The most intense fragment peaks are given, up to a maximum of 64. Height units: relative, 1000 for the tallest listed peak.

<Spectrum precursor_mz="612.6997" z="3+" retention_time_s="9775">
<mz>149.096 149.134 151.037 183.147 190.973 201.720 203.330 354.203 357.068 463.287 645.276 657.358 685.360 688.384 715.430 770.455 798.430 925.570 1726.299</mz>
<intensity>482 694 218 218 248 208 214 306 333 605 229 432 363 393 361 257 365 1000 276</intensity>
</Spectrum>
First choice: ISNIQELLPLLEQVVK
Match probability: 0.90
Modified residues: none
Chemical formula: C84H146N20O25
Explained intensity: 43%
Cleavages seen: 4 of 15
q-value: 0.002
Protein: Chaperonin GroEL (groL, A0ABV1DBK4)
Taxon: Enterocloster hominis
Observed mass: 1835.077 Da
Fragment annotation: 715.430 [y6], 925.570 [y8], 463.287 [y8^2], 685.360 [b6], 798.430 [b7], 657.358 [a6]

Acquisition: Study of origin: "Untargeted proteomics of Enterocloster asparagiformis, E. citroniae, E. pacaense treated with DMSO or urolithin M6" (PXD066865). The sample: material: cell lysate; treatment: vehicle (DMSO); time: 4 h. The digestion used trypsin. Measured on Orbitrap Fusion.